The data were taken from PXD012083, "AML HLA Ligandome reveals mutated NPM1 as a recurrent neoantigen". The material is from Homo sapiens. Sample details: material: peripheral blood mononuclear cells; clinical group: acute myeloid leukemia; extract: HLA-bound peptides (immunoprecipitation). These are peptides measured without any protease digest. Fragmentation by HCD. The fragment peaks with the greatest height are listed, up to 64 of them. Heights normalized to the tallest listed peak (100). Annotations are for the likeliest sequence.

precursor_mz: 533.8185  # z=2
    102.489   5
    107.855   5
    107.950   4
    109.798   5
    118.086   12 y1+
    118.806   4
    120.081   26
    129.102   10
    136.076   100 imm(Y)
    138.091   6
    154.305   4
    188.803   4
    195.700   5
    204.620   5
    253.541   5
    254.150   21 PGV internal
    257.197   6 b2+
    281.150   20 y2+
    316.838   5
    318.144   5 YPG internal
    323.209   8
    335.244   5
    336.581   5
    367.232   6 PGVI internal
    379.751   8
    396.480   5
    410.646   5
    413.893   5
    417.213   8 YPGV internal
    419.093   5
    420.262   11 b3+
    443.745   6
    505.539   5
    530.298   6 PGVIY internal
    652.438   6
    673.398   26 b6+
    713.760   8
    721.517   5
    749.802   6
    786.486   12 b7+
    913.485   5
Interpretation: KKYPGVIYV (99%)
Cleavages seen: 5 of 8
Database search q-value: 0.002
Source protein: Ceroid-lipofuscinosis neuronal protein 6 (CLN6, Q9NWW5)
Residues: 288-296
Measured neutral mass: 1065.622 Da
Residues the ladder does not order: P4-V6